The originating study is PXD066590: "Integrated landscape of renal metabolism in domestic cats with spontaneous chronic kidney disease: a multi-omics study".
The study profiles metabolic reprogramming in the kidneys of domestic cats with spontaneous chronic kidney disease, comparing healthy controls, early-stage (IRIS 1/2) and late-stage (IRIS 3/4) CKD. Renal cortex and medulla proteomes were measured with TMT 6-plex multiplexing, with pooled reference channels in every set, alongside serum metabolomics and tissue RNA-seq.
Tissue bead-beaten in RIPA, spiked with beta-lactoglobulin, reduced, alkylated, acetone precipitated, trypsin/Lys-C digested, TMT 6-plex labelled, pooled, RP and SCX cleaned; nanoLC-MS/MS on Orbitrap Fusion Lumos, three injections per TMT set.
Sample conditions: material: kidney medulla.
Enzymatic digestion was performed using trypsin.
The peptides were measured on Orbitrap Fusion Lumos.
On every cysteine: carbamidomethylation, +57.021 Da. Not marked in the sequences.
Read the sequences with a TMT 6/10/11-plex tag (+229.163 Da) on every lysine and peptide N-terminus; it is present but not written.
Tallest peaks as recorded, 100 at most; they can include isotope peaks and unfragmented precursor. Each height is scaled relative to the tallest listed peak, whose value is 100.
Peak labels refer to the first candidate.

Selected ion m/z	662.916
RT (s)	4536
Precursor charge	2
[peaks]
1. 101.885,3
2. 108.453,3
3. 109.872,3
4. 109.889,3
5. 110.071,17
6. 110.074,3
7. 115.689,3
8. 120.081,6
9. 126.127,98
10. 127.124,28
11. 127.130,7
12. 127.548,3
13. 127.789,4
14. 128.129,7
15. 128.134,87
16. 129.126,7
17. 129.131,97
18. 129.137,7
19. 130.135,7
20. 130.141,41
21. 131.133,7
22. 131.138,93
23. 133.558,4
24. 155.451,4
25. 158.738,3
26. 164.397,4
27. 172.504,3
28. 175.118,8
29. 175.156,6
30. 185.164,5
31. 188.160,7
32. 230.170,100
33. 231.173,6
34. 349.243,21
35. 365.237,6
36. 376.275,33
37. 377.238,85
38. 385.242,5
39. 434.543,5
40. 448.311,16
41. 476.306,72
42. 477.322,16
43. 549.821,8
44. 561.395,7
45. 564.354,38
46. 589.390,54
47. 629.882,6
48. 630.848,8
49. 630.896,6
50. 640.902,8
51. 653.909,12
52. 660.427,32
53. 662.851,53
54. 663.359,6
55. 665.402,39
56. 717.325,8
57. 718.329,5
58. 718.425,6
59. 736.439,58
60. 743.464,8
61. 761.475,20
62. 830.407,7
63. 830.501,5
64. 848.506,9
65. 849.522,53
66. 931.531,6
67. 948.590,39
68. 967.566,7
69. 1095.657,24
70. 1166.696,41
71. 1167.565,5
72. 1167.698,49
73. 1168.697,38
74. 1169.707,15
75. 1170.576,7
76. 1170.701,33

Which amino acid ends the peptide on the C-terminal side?
Lysine, written K.

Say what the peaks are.
m/z 230.170: whole tag
m/z 126.127: tag reporter
m/z 129.131: tag reporter
m/z 131.138: tag reporter
m/z 128.134: tag reporter
m/z 377.238: b1
m/z 476.306: b2
m/z 736.439: y5
m/z 589.390: b3
m/z 849.522: y6
m/z 130.141: tag reporter
m/z 665.402: y4
m/z 948.590: y7
m/z 564.354: y3
m/z 376.275: y1
m/z 660.427: b4
m/z 127.124: tag reporter
m/z 349.243: a1
m/z 761.475: b5
m/z 477.322: y2
m/z 448.311: a2
m/z 653.909: parent-H2O(2+)
m/z 848.506: b6
m/z 743.464: b5-H2O
m/z 127.130: tag reporter
m/z 129.137: tag reporter
m/z 130.135: tag reporter
m/z 128.129: tag reporter
m/z 561.395: a3
m/z 129.126: tag reporter
m/z 131.133: tag reporter
m/z 120.081: immonium F
m/z 718.425: y5-H2O
m/z 231.173: whole tag M+1
m/z 830.501: b6-H2O
m/z 385.242: int VIAT

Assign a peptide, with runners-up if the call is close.
FVIATSTK
Posterior probability: 99%

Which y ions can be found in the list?
y1, y2, y3, y4, y5, y6 and y7.